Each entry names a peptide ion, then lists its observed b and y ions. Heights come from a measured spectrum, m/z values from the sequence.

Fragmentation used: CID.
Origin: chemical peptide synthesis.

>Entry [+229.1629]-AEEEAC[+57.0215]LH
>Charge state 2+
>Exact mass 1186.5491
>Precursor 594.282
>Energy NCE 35
peak_mz	Abundance (%)	annotation
269.161	10	y2
301.207	2	b1
429.191	6	y3
430.250	7	b2
500.229	12	y4
559.292	9	b3
629.271	4	y5
688.335	25	b4
758.314	4	y6
759.372	21	b5
887.356	1	y7
919.403	57	b6
1032.487	100	b7
$$$$

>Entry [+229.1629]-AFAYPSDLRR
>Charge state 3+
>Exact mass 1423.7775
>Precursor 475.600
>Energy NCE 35
peak_mz	Abundance (%)	annotation
166.114	1	y2^2
175.119	20	y1
222.656	100	y3^2
280.169	4	y4^2
301.207	3	b1
323.685	1	y5^2
331.220	2	y2
372.212	48	y6^2
444.304	7	y3
448.276	8	b2
453.743	7	y7^2
489.262	2	y8^2
519.313	56	b3
559.331	4	y4
562.796	7	y9^2
625.840	43	b9^2
646.363	4	y5
682.376	44	b4
743.416	7	y6
866.461	1	b6
981.488	30	b7
$$$$

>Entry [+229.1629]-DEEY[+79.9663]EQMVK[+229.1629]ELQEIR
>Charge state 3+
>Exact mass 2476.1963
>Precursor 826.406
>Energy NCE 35
peak_mz	Abundance (%)	annotation
273.156	3	y4^2
288.203	29	y2
345.197	35	b1
417.246	7	y3
474.240	18	b2
545.304	10	y4
572.848	24	y7^2
603.282	20	b3
622.382	22	y8^2
658.388	31	y5
687.902	17	y9^2
751.932	24	y10^2
787.431	54	y6
816.453	23	y11^2
846.312	37	b4
910.415	38	b10^2
937.968	11	y12^2
966.957	18	b11^2
975.355	21	b5
1002.489	11	y13^2
1030.986	20	b12^2
1067.010	10	y14^2
1095.508	100	b13^2
1103.413	24	b6
1144.689	10	y7
1152.050	34	b14^2
1234.454	11	b7
1243.757	5	y8
1333.522	7	b8
$$$$

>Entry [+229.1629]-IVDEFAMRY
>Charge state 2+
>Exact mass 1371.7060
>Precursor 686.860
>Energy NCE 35
peak_mz	Abundance (%)	annotation
270.634	3	y4^2
338.182	2	y2
343.254	18	b1
344.168	2	y5^2
442.323	9	b2
469.223	2	y3
540.260	3	y4
557.350	100	b3
596.323	42	b8^2
816.371	83	y6
833.461	14	b5
904.498	27	b6
931.398	13	y7
1030.466	27	y8
1035.538	11	b7
$$$$

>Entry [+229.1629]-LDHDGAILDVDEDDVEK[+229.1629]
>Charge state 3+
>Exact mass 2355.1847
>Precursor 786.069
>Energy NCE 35
peak_mz	Abundance (%)	annotation
298.174	1	b3^2
343.254	2	b1
355.687	5	b4^2
360.210	1	y4^2
376.276	28	y1
384.198	20	b5^2
419.716	24	b6^2
458.281	5	b2
476.258	22	b7^2
505.318	59	y2
532.801	15	b8^2
589.293	4	y8^2
590.314	100	b9^2
595.340	4	b3
604.387	23	y3
639.848	23	b10^2
646.806	2	y9^2
697.362	30	b11^2
703.348	5	y10^2
710.367	8	b4
719.414	22	y4
759.890	7	y11^2
761.883	36	b12^2
767.389	6	b5
795.409	2	y12^2
819.396	32	b13^2
834.441	25	y5
838.426	10	b6
876.910	89	b14^2
881.433	1	y14^2
926.444	78	b15^2
949.963	3	y15^2
951.510	14	b7
963.483	17	y6
990.965	50	b16^2
1064.594	7	b8
1078.510	35	y7
1177.579	9	y8
1179.621	5	b9
1278.689	3	b10
1292.605	12	y9
1393.716	1	b11
1405.690	4	y10
$$$$

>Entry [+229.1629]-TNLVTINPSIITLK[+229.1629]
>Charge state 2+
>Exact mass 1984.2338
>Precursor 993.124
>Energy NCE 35
peak_mz	Abundance (%)	annotation
331.218	6	b1
376.276	24	y1
445.261	26	b2
489.360	17	y2
557.855	3	y8^2
558.345	61	b3
590.407	41	y3
657.413	83	b4
703.492	34	y4
714.455	15	y11^2
758.461	64	b5
816.576	8	y5
828.019	6	y13^2
871.545	61	b6
903.608	11	y6
1000.660	88	y7
1082.641	3	b8
1114.703	100	y8
1169.673	8	b9
1227.787	29	y9
1282.757	12	b10
1328.835	75	y10
1395.841	16	b11
1427.903	24	y11
1496.889	7	b12
1540.988	6	y12
1609.973	5	b13
1655.031	6	y13
$$$$

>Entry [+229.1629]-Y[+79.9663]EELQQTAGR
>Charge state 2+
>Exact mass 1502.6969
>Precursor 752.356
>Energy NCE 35
peak_mz	Abundance (%)	annotation
232.140	7	y2
303.178	16	y3
387.217	5	y7^2
404.225	32	y4
473.200	21	b1
516.259	3	y9^2
532.284	39	y5
602.242	39	b2
660.342	40	y6
731.285	95	b3
773.426	80	y7
844.369	71	b4
902.469	47	y8
972.428	100	b5
1031.512	34	y9
1100.486	47	b6
1201.534	5	b7
1272.571	7	b8
1329.593	28	b9
$$$$

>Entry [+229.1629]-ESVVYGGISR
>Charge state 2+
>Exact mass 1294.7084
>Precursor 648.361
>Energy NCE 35
peak_mz	Abundance (%)	annotation
245.143	12	y5^2
262.151	7	y2
359.213	43	b1
375.235	2	y3
376.208	3	y7^2
425.743	1	y8^2
432.257	14	y4
446.245	33	b2
489.278	20	y5
545.313	100	b3
652.341	2	y6
751.410	56	y7
807.445	40	b5
850.478	26	y8
864.466	20	b6
921.488	72	b7
937.510	96	y9
1034.572	40	b8
1121.604	28	b9
$$$$

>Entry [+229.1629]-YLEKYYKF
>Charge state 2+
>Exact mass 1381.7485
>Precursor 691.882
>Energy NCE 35
peak_mz	Abundance (%)	annotation
393.234	1	b1
439.226	6	y6^2
495.768	8	y7^2
506.318	13	b2
545.295	3	b6^2
609.342	26	b7^2
620.308	1	y4
635.360	5	b3
748.403	10	y5
877.445	100	y6
$$$$